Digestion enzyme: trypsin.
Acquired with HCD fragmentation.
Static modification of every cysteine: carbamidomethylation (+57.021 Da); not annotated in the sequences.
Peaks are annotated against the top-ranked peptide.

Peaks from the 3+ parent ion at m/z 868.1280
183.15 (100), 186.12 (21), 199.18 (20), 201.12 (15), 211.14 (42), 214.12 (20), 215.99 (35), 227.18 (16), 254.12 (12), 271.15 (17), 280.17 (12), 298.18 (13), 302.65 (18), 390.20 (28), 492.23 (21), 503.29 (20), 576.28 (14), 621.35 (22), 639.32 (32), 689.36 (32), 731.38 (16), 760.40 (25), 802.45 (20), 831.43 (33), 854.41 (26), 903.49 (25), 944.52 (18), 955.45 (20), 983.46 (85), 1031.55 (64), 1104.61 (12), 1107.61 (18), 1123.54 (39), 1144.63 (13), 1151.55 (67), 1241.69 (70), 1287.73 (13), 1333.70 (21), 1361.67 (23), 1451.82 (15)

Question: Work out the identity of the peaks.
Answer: internal-PL-CO at 183.15, internal-IS at 201.12, internal-PL at 211.14, b2-NH3 at 254.12, b2 at 271.15, internal-PIS-H2O at 280.17, internal-PIS at 298.18, y4 at 390.20, b9++ at 492.23, y5 at 503.29, b11++ at 576.28, y12++ at 621.35, b6 at 639.32, y6 at 689.36, y7 at 760.40, y8 at 831.43, b8 at 854.41, y9 at 944.52, b9 at 983.46, y10 at 1031.55, a11 at 1123.54, y11 at 1144.63, b11 at 1151.55, y12 at 1241.69, b13 at 1361.67, y14 at 1451.82

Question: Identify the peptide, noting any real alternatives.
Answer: NRPVGDSQEPAPLPISLAAWLGADK (very strong)

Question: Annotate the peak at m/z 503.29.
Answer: The ion y5 accounts for m/z 503.29: the last 5 residues (LGADK), charge 1+.

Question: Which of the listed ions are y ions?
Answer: y4, y5, y6, y7, y8, y9, y10, y11, y12 and y14.

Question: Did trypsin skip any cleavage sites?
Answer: Missed cleavages: none.

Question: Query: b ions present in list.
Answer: b2, b6, b8, b9, b11 and b13.